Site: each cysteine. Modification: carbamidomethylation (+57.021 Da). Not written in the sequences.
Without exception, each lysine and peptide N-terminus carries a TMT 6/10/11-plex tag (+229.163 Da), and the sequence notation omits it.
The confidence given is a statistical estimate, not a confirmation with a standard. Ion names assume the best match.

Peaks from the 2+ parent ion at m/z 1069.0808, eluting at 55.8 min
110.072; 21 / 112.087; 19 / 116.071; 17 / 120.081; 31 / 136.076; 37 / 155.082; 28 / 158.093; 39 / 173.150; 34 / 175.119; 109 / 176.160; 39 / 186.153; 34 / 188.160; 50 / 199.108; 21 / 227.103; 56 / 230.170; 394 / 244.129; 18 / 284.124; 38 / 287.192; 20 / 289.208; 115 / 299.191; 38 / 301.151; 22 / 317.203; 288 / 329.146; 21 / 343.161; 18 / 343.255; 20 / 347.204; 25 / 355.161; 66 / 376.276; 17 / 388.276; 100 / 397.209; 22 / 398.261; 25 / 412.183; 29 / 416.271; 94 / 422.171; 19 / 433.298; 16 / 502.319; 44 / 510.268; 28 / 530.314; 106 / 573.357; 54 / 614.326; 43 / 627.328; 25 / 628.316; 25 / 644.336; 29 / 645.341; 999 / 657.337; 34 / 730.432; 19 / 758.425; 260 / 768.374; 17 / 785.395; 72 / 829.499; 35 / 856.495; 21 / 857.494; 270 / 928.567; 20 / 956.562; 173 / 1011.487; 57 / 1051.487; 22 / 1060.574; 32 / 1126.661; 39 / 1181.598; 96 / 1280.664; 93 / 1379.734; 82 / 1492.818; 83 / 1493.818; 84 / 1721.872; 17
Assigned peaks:
* 175.12 = y1
* 347.20 = y3
* 510.27 = y4
* 657.34 = y5
* 785.40 = y6
* 1011.49 = y8
* 1181.60 = y10
* 1280.66 = y11
* 1379.73 = y12
* 1492.82 = y13
* 1721.87 = y15
* 317.20 = b1
* 416.27 = b2
* 530.31 = b3
* 645.34 = b4
* 758.43 = b5
* 857.49 = b6
* 956.56 = b7
* 1126.66 = b9
* 158.09 = y1-NH3
* 768.37 = y6-NH3
* 1051.49 = y9-NH3
* 398.26 = b2-H2O
* 627.33 = b4-H2O
* 628.32 = b4-NH3
* 289.21 = a1
* 388.28 = a2
* 502.32 = a3
* 730.43 = a5
* 829.50 = a6
* 928.57 = a7
* 1060.57 = p-NH3 2+
* 155.08 = internal GP
* 199.11 = internal PE-CO
* 227.10 = internal PE
* 284.12 = internal GPE
* 329.15 = internal VND
* 343.16 = internal NDI
* 355.16 = internal PEQ
* 397.21 = internal LGPE
* 412.18 = internal GPEQ
* 112.09 = R-NH3 immonium
* 120.08 = F immonium
* 136.08 = Y immonium
* 230.17 = intact tag
* 1493.82 = y13 M+1
Best hit: SVNDIVVLGPEQFYATR (confidence 99%)
Mods: only the fixed ones | Formula: C94[13C]4H154N23[15N]O29 | Precursor mass error: +2.4 ppm | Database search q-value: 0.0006 | From protein: Serum paraoxonase/lactonase 3 (Pon3, Q62087) | Species: Mus musculus | Observed mass: 2136.147 Da | Order taken from the database: L8-G9, P10-E11, A15-T16

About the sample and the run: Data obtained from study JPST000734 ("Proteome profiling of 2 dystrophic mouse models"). The specimen is from Mus musculus. Sample conditions: strain: C57BL/6 background; material: tibialis anterior muscle; health: mixed: healthy and Duchenne muscular dystrophy models; time: 80 weeks of age; multiplexed genotypes: wild type, mdx, mdx52 (3 mice each); fraction: IEF fraction 34. Proteolytic enzyme: trypsin. The instrument in this experiment was Q Exactive; ions were fragmented by HCD.